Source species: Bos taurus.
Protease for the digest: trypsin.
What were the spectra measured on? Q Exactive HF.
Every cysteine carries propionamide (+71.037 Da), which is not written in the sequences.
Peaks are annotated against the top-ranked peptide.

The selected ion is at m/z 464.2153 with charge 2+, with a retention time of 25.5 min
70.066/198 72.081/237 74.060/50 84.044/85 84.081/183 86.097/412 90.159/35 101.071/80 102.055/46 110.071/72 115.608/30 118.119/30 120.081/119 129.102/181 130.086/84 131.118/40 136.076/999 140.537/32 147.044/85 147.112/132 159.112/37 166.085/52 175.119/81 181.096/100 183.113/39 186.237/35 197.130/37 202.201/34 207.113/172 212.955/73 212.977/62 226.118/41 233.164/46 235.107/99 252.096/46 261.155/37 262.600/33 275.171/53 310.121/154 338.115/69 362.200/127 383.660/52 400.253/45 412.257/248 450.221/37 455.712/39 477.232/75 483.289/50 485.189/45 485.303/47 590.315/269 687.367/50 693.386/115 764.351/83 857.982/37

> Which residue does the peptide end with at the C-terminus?
Lysine, K.

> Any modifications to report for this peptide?
No modifications to list.

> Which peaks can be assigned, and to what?
m/z 84.08: immonium K-NH3
m/z 86.10: immonium L/I
m/z 129.10: y1-H2O
m/z 130.09: y1-NH3
m/z 136.08: immonium Y
m/z 147.11: y1
m/z 275.17: y3
m/z 310.12: a2
m/z 338.12: b2
m/z 362.20: y4
m/z 477.23: y5
m/z 590.32: y6
m/z 764.35: y7

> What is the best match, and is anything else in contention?
YCLDSGAK (99%)

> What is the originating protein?
Phosphoglycerate kinase 1 (PGK1, Q3T0P6), residues 49 to 56; the same sequence is also encoded elsewhere (other genes: 1).

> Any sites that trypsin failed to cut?
No.